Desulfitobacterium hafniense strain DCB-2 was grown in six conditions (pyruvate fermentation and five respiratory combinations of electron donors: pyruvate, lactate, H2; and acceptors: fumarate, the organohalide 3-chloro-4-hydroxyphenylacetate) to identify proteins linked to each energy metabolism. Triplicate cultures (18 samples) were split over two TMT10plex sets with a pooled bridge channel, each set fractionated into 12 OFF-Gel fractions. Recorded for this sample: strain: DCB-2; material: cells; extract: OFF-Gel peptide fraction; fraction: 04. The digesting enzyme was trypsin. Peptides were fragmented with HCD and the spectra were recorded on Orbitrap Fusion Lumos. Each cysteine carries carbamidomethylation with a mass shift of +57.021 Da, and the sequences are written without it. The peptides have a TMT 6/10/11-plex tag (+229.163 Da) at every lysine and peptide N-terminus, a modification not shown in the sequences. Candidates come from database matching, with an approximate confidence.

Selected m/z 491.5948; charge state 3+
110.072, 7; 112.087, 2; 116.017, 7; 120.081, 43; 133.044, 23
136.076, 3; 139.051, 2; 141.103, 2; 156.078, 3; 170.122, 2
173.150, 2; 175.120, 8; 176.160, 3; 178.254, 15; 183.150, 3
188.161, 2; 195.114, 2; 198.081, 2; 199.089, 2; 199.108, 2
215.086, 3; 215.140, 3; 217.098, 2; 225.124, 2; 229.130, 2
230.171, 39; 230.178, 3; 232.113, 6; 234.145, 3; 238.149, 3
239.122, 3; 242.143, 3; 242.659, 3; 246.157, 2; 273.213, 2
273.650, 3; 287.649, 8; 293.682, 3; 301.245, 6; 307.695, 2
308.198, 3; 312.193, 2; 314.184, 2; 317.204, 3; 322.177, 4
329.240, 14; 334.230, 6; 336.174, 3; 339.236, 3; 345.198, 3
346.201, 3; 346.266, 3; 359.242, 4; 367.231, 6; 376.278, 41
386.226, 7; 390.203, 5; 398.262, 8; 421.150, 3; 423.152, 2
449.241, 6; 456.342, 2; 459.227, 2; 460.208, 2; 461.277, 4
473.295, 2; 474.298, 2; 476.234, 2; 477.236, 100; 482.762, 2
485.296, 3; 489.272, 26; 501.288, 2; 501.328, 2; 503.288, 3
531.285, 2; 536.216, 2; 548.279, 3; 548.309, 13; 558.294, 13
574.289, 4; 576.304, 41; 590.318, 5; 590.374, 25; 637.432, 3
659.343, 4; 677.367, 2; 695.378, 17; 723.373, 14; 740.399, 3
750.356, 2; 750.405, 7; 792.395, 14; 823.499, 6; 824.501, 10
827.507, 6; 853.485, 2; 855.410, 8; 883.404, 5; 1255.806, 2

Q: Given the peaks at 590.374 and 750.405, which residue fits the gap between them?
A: Difference 160.031, in line with cysteine (C) with carbamidomethylation (residue mass 160.031).

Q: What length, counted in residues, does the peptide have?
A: Residues: 8.

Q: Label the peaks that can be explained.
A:
376.278  y1 +K
246.157  y2++ +D
590.374  y3 +V
750.405  y4 +C
449.241  y5++ +F
329.240  b1 +V
489.272  b2 +C
576.304  b3 +S
723.373  b4 +F
883.404  b5 +C
473.295  y2-H2O
558.294  b3-H2O
301.245  a1
461.277  a2
548.309  a3
695.378  a4
855.410  a5
120.081  F immonium
133.044  C(cam) immonium
230.171  cleaved tag

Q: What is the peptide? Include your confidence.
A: VCSFCVDK - 99%

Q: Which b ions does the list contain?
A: b1, b2, b3, b4 and b5.

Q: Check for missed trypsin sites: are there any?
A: None.

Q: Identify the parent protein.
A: Small ribosomal subunit protein bS18 (rpsR, Q24MB9), residues 13 to 20.

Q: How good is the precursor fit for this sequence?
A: Compared with the calculated m/z (491.5929), the error amounts to +3.8 ppm.